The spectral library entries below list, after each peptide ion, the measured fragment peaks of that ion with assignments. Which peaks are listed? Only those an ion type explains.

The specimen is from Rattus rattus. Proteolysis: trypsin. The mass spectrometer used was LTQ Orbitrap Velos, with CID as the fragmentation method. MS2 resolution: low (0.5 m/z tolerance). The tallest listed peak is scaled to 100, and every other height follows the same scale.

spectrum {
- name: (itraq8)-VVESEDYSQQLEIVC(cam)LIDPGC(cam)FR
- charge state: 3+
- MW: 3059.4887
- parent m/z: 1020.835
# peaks
539.02 = 9 <y4>, 636.28 = 100 <y5>
671.64 = 12 <b9++>, 751.39 = 17 <y6>
830.46 = 5 <b5-H2O>, 864.40 = 3 <y7>
1126.55 = 4 <b7>, 1195.52 = 4 <b8-H2O>
1213.69 = 34 <b8>, 1214.70 = 20 <b8 13C>
1469.82 = 8 <b10>, 1711.76 = 16 <b12>
1824.94 = 4 <b13>, 1826.02 = 6 <b13 13C>
}
Match probability: 99%